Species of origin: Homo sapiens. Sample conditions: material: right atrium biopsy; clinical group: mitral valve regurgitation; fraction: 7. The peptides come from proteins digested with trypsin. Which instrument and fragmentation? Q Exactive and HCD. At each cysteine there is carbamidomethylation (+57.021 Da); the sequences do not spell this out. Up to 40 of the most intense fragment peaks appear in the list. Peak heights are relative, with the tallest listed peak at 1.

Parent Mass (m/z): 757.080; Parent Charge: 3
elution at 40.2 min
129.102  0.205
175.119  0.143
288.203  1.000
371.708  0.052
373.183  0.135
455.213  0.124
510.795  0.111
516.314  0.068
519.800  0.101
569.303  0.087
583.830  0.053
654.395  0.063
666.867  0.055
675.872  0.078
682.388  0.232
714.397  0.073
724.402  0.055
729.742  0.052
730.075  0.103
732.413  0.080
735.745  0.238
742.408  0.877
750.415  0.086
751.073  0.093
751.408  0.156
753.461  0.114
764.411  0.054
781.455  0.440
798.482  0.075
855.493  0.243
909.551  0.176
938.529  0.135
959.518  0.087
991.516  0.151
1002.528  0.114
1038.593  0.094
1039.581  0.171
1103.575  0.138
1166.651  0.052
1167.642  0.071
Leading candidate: ESRPVIVKEQTM(ox)LPELDLR (very strong)
PTMs: oxidation on M12
Monoisotopic mass: 2268.2148 Da
Bond coverage: 13 of 18
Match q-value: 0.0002
Taxon: Homo sapiens
Residues the ladder does not order: E1-R3, P4-V5, P14-E15, L16-D17
What each peak is: 175.12 y1; 288.20 y2; 371.71 y6^2; 373.18 b3; 455.21 internal-PELD; 510.80 b9-18^2; 516.31 y4; 519.80 b9^2; 569.30 b5; 583.83 b10^2; 654.40 a6; 682.39 b6; 724.40 y6-18; 735.75 p-64^3; 742.41 y6; 751.07 p-18^3; 751.41 p-17^3; 753.46 a7; 764.41 b13^2; 781.46 b7; 855.49 y7; 909.55 b8; 938.53 y8-64; 991.52 b17^2; 1002.53 y8; 1038.59 b9; 1039.58 y9-64; 1103.58 y9; 1166.65 b10; 1167.64 y10-64